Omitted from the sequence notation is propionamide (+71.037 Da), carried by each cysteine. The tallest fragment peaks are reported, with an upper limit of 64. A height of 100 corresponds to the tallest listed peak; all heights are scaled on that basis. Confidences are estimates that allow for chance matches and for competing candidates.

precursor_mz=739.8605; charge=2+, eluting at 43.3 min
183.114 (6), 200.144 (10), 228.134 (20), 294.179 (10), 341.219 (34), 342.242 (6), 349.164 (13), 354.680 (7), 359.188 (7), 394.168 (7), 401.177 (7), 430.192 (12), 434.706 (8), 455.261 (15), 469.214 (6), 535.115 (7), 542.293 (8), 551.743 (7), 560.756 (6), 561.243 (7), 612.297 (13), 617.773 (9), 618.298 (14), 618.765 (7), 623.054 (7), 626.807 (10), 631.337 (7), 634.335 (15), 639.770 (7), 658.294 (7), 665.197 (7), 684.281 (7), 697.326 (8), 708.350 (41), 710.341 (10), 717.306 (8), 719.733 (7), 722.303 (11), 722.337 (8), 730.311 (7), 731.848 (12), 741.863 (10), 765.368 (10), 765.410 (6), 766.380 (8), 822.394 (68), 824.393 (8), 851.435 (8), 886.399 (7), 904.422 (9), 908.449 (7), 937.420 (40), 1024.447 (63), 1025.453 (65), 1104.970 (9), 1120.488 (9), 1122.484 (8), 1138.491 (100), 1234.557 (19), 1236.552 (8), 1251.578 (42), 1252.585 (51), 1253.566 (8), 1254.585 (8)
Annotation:
349.164 y2
708.350 y5
765.368 y6
822.394 y7
937.420 y8
469.214 y8^2
1024.447 y9
1138.491 y10
1251.578 y11
228.134 b2
341.219 b3
455.261 b4
542.293 b5
1120.488 y10-H2O
561.243 y10-NH3^2
1234.557 y11-NH3
430.192 int INSD
1025.453 y9+i
1252.585 y11+i
Interpretation: NIINSDGGPYVCR
Confidence: 0.99
Mods: only the fixed ones; Theoretical neutral mass: 1477.6984 Da; Precursor mass error: +5.5 ppm; Backbone bonds with an ion: 8 of 12; From protein: Neural cell adhesion molecule 2 (NCAM2, O15394); Protein positions: 270-282; Organism: Homo sapiens; Neutral mass: 1477.706 Da; Order not shown by the fragments: N1-I2, P9-V11, C12-R13

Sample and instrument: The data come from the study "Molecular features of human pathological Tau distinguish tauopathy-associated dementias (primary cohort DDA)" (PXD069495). Origin (species): Homo sapiens. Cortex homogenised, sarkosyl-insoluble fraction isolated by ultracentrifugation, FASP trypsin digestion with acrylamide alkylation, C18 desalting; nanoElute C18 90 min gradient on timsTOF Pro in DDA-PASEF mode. Recorded for this sample: material: cerebral cortex; clinical group: Alzheimer disease; extract: sarkosyl-insoluble fraction. Enzyme used for proteolysis: trypsin. Note that the instrument was timsTOF Pro.